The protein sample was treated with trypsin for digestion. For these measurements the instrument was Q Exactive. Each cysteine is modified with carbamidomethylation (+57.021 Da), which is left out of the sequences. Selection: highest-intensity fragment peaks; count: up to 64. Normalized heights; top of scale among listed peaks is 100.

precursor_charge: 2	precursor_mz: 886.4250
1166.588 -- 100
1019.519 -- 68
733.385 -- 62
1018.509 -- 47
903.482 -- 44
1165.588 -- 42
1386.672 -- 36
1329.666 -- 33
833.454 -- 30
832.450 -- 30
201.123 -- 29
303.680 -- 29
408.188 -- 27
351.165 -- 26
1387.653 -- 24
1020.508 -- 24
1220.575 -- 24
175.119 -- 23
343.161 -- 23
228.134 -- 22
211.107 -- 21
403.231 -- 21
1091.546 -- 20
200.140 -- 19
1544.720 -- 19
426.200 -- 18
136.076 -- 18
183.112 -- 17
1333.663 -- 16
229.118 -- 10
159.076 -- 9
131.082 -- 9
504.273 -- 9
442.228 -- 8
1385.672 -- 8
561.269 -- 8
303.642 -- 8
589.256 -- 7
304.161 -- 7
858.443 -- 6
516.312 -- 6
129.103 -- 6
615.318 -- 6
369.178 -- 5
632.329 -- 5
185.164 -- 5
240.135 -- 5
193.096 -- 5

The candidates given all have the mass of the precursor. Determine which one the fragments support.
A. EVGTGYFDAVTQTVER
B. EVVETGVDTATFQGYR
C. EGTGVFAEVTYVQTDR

Candidate A, EVGTGYFDAVTQTVER. b and y ions that find a matching peak: 12 for A, 2 for B and 1 for C.

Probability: 0.99
What each peak is:
- 136.076: imm Y
- 175.119: y1
- 201.123: a2
- 211.107: b2-H2O
- 229.118: b2
- 304.161: y2
- 369.178: b4-H2O
- 403.231: y3
- 426.200: b5-H2O
- 504.273: y4
- 589.256: b6-H2O
- 615.318: y5-NH3
- 632.329: y5
- 733.385: y6
- 832.450: y7
- 833.454: y7 isotope
- 903.482: y8
- 1018.509: y9
- 1165.588: y10
- 1385.672: y12